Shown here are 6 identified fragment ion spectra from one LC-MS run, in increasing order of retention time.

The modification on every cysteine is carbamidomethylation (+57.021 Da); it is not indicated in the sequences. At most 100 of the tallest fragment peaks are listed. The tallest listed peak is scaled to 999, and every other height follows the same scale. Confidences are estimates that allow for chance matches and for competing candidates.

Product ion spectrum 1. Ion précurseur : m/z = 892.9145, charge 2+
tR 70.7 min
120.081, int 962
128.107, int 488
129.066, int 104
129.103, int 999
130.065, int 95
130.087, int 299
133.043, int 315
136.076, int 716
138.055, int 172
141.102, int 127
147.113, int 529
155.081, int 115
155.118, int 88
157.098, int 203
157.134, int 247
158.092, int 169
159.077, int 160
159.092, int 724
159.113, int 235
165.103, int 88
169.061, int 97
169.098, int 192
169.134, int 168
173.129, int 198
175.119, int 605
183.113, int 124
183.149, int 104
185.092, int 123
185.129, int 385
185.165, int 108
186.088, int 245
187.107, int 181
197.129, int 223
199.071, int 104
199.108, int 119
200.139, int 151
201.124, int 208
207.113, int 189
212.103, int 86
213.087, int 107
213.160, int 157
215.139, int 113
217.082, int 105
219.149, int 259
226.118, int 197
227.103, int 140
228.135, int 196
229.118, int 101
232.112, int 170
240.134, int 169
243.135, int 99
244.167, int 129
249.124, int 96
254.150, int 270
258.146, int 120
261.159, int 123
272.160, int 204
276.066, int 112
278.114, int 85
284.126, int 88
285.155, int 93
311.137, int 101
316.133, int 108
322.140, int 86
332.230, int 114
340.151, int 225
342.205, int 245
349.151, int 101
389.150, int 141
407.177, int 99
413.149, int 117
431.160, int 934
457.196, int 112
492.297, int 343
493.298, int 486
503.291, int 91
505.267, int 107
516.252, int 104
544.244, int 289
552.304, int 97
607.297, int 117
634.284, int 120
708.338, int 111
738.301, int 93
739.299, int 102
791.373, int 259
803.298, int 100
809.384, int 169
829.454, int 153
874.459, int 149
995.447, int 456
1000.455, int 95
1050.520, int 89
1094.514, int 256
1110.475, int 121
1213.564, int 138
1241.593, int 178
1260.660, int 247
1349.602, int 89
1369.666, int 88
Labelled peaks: 120.081 = imm. F, 128.107 = a1, 129.103 = y1-H2O, 130.087 = y1-NH3, 133.043 = imm. C(cam), 147.113 = y1, 316.133 = b2, 332.230 = y3, 389.150 = internal-CDL, 413.149 = b3-H2O, 431.160 = b3, 516.252 = a4, 544.244 = b4, 708.338 = y6, 791.373 = y7-H2O, 809.384 = y7, 995.447 = y9, 1094.514 = y10, 1241.593 = y11
Assignment: [Acetyl]-ICDLFVGETTCDGKK (90%)

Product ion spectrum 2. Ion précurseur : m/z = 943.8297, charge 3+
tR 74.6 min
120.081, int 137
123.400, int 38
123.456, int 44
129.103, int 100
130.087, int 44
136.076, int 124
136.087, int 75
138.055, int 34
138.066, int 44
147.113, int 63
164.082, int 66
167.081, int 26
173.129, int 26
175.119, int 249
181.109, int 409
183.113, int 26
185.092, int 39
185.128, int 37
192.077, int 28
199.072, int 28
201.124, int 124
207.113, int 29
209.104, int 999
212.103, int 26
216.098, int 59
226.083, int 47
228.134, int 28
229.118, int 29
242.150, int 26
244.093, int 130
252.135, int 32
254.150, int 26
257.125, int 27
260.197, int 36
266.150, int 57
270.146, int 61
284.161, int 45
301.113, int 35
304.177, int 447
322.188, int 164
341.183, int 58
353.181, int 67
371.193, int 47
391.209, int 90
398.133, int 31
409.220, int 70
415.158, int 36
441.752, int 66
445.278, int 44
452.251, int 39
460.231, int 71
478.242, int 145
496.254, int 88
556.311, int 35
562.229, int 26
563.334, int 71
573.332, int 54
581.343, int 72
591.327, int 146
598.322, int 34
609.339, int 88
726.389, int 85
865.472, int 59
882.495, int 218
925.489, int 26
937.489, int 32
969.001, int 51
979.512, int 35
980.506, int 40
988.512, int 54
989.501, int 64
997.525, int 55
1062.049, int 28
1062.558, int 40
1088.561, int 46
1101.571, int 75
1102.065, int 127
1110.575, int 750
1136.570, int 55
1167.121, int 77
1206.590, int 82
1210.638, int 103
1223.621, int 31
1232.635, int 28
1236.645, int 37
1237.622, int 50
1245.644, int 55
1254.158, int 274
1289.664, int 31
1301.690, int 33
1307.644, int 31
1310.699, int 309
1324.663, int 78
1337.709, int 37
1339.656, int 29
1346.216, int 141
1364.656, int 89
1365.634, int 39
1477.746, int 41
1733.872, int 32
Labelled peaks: 120.081 = imm. F, 136.076 = imm. Y, 167.081 = internal-PS-H2O, 173.129 = internal-LS-CO, 175.119 = y1, 181.109 = a2, 183.113 = internal-LS-H2O, 185.092 = internal-PS, 185.128 = internal-AL, 201.124 = internal-LS, 209.104 = b2, 228.134 = internal-VQ, 242.150 = internal-QL, 257.125 = internal-QQ, 266.150 = internal-PSV-H2O, 284.161 = internal-PSV, 304.177 = b3-H2O, 322.188 = b3, 371.193 = internal-PSVS, 391.209 = b4-H2O, 409.220 = b4, 441.752 = y6^2, 478.242 = b5-H2O, 496.254 = b5, 563.334 = y4, 581.343 = a6, 591.327 = b6-H2O, 598.322 = internal-PSVSVQ, 609.339 = b6, 726.389 = y5, 865.472 = y6-NH3, 882.495 = y6, 925.489 = y15^2, 937.489 = precursor-H2O^3, 969.001 = y16^2, 979.512 = b10, 980.506 = y7-NH3, 997.525 = y7, 1062.049 = y18^2, 1062.558 = y18^2 isotope, 1101.571 = y19-H2O^2, 1102.065 = y19-NH3^2, 1110.575 = y19^2, 1167.121 = y20^2, 1206.590 = y9-NH3, 1210.638 = y21^2, 1223.621 = y9, 1245.644 = y22-NH3^2, 1254.158 = y22^2, 1301.690 = y23-H2O^2, 1307.644 = y10-NH3, 1310.699 = y23^2, 1324.663 = y10, 1337.709 = y24-NH3^2, 1346.216 = y24^2, 1364.656 = y11-NH3, 1477.746 = y12-NH3, 1733.872 = y14-NH3
Assignment: HALSSIPSVSVQQLGTPEDRYFQIR picked at isotope +1 (99%)

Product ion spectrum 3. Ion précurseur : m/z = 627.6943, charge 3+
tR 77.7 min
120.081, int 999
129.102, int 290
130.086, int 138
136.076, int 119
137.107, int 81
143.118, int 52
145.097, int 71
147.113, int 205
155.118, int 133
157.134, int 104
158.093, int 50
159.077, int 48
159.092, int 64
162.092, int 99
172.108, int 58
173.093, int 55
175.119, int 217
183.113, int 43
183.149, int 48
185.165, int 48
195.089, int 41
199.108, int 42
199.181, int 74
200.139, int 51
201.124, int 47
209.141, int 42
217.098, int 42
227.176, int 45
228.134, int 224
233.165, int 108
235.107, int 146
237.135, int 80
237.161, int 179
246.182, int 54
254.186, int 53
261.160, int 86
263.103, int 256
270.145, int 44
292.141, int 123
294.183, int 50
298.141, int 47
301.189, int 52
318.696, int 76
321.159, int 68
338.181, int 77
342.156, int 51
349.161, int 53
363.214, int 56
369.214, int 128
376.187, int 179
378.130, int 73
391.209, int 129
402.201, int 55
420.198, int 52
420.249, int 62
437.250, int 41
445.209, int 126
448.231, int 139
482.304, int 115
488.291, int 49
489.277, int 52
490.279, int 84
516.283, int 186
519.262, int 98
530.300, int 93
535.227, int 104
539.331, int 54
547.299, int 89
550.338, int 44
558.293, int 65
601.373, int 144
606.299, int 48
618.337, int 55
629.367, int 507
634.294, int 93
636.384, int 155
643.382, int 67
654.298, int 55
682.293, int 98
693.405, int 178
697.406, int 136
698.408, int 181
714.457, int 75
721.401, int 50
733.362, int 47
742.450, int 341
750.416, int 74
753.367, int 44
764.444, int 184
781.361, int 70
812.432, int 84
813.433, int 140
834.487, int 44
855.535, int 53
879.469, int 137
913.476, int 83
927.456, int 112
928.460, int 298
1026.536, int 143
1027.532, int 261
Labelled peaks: 120.081 = imm. F, 129.102 = y1-H2O, 130.086 = y1-NH3, 147.113 = y1, 237.161 = b2-NH3, 246.182 = y2, 254.186 = b2, 292.141 = internal-PGH, 318.696 = y6^2, 349.161 = internal-GPGH, 363.214 = b6-NH3^2, 369.214 = b3, 376.187 = internal-DFL, 391.209 = internal-PGHV, 482.304 = y4, 488.291 = a4, 490.279 = internal-PGHVV, 516.283 = b4, 539.331 = y5, 601.373 = a5, 618.337 = y12-NH3^2, 629.367 = b5, 636.384 = y6, 693.405 = y7, 714.457 = a6, 742.450 = b6, 764.444 = y8, 855.535 = b7, 879.469 = y9, 1026.536 = y10
Assignment: [Delta:H(2)C(2)]-VKDFLIIFDAGPGHVVK (90%)

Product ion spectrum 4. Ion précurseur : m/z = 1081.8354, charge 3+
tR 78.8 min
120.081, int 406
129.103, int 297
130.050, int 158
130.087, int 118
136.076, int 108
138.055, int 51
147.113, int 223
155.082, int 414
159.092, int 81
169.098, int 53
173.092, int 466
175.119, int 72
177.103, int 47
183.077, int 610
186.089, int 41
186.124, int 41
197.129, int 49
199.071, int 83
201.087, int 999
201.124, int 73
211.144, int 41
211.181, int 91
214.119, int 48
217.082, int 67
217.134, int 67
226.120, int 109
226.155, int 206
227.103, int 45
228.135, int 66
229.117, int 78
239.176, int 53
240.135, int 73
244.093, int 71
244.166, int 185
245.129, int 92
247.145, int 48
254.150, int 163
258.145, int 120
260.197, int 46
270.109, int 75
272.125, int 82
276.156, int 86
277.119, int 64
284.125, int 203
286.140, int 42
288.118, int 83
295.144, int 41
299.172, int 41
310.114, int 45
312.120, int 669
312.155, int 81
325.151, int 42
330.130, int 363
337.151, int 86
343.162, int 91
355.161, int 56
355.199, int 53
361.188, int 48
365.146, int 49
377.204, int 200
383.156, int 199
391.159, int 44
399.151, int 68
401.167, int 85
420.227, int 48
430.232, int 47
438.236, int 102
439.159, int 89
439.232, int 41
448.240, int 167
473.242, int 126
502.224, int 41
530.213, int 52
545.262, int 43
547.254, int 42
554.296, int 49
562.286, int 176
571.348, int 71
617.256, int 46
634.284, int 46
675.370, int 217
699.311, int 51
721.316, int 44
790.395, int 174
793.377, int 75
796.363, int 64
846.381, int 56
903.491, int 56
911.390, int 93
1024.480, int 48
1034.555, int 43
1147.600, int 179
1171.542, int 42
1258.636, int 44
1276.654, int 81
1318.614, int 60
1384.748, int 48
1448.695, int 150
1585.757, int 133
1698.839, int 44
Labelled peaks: 120.081 = imm. F, 129.103 = y1-H2O, 130.087 = y1-NH3, 147.113 = y1, 173.092 = a2, 183.077 = b2-H2O, 186.089 = internal-NA, 186.124 = internal-NV-CO, 199.071 = internal-ES-H2O, 201.087 = b2, 201.124 = internal-ID-CO, 214.119 = internal-NV, 217.082 = internal-ES, 217.134 = internal-PF-CO, 227.103 = internal-EP, 228.135 = internal-LN, 229.117 = internal-ID, 244.093 = internal-EN, 245.129 = internal-PF, 247.145 = internal-VF, 258.145 = y2-H2O, 270.109 = internal-AES-H2O, 272.125 = internal-AEA, 276.156 = y2, 277.119 = internal-FE, 288.118 = internal-AES, 295.144 = internal-FF, 299.172 = internal-LNA, 310.114 = internal-HGD, 312.120 = b3-H2O, 325.151 = internal-ENV-H2O, 330.130 = b3, 343.162 = internal-ENV, 361.188 = internal-NVF, 377.204 = y3, 383.156 = b4-H2O, 391.159 = internal-FEN, 399.151 = internal-GDEP, 401.167 = b4, 430.232 = y4-H2O, 439.159 = internal-HGDE, 448.240 = y4, 473.242 = internal-PFID, 530.213 = b5, 545.262 = y5-NH3, 562.286 = y5, 675.370 = y6, 790.395 = y7, 793.377 = y14^2, 1147.600 = y10, 1258.636 = y11-H2O, 1276.654 = y11, 1448.695 = y13, 1585.757 = y14, 1698.839 = y15
Assignment: EAEAESSGFENVFFLHGDEPFIDLNATEK picked at isotope +1 (98%)

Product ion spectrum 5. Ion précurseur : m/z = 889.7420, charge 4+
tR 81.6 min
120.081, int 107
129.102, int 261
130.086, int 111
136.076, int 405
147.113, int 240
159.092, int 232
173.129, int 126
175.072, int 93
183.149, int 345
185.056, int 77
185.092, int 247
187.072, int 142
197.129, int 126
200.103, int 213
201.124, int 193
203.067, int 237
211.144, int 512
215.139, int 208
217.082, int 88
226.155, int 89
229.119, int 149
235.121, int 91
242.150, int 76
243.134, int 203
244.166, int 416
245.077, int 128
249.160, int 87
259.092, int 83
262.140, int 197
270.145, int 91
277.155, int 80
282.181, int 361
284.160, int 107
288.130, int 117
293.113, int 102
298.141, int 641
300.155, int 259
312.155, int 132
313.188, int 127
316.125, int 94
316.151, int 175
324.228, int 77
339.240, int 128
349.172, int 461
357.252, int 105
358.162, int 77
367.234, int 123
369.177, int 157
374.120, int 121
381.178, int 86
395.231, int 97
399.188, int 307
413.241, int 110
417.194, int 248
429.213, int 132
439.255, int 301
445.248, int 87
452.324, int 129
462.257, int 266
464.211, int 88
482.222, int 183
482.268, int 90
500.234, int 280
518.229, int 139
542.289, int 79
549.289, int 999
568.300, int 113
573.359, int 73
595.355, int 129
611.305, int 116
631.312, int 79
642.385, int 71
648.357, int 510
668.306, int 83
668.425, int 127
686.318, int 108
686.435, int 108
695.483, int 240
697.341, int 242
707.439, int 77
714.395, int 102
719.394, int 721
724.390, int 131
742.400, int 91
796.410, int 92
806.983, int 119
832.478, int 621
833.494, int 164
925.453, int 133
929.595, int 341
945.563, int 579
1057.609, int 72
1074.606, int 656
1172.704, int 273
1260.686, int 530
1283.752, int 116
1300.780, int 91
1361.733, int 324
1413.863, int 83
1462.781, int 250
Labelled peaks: 129.102 = y1-H2O, 130.086 = y1-NH3, 136.076 = imm. Y, 147.113 = y1, 187.072 = b2, 226.155 = y2-H2O, 244.166 = y2, 300.155 = b3, 339.240 = y3-H2O, 357.252 = y3, 395.231 = b4-H2O, 413.241 = b4, 542.289 = b5, 611.305 = b6-H2O, 642.385 = y12-NH3^2, 695.483 = y6, 707.439 = y13^2, 724.390 = b7-H2O, 742.400 = b7, 806.983 = y15^2, 929.595 = y8, 1283.752 = y12-NH3, 1300.780 = y12, 1413.863 = y13
Assignment: EGLLESIPLLDEEVEYLAQIQGSVPHPLKLPK picked at isotope +1 (90%)

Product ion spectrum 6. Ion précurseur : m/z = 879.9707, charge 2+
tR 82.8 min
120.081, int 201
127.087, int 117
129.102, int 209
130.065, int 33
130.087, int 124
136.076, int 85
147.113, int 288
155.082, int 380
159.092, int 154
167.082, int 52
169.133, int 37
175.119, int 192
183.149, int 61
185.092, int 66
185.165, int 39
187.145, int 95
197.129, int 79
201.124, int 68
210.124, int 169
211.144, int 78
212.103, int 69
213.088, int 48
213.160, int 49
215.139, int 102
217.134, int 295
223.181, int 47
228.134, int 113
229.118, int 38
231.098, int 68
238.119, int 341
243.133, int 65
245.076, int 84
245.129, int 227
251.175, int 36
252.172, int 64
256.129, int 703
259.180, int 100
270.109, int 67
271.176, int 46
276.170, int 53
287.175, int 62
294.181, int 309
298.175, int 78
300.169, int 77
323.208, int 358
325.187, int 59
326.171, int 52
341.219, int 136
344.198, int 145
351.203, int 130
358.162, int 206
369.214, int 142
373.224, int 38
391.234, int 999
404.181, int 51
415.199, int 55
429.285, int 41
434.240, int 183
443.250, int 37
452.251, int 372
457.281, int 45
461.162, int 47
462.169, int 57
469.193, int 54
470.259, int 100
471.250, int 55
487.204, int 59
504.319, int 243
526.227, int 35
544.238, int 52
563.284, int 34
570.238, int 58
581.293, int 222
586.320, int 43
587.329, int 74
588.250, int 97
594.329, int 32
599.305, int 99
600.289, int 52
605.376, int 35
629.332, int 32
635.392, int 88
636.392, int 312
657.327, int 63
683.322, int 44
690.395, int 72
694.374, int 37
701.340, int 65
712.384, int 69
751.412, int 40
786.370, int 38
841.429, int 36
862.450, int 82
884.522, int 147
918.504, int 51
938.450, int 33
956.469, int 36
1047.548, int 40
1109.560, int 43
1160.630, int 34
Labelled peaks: 120.081 = imm. F, 127.087 = a2, 129.102 = y1-H2O, 130.087 = y1-NH3, 147.113 = y1, 155.082 = b2, 159.092 = imm. W, 183.149 = internal-LP-CO, 187.145 = internal-TL-CO, 197.129 = internal-TL-H2O, 201.124 = internal-DI-CO, 211.144 = internal-LP, 213.088 = internal-TE-H2O, 215.139 = internal-TL, 217.134 = internal-PF-CO, 228.134 = a3, 229.118 = internal-DI, 231.098 = internal-TE, 238.119 = b3-H2O, 243.133 = internal-EL, 245.076 = internal-ED, 245.129 = internal-PF, 256.129 = b3, 276.170 = y2-H2O, 294.181 = y2, 300.169 = internal-IW, 341.219 = a4, 351.203 = b4-H2O, 358.162 = internal-LED, 369.214 = b4, 373.224 = y3-H2O, 391.234 = y3, 415.199 = internal-DIW, 452.251 = b5-H2O, 470.259 = b5, 487.204 = internal-ELED, 504.319 = y4, 544.238 = internal-EDIW, 581.293 = b6-H2O, 599.305 = b6, 690.395 = y5, 694.374 = b7-H2O, 712.384 = b7, 841.429 = b8, 918.504 = y7, 938.450 = b9-H2O, 956.469 = b9, 1047.548 = y8, 1160.630 = y9
Assignment: [Delta:H(2)C(2)]-AGTLTELEDIWLPFK (90%)

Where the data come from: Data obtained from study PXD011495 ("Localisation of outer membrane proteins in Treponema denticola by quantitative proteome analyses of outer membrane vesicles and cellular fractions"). Origin (species): Treponema denticola ATCC 35405. Experimental condition: strain: ATCC 35405. The protease here was trypsin. MS instrument: Q Exactive | fragmentation: HCD.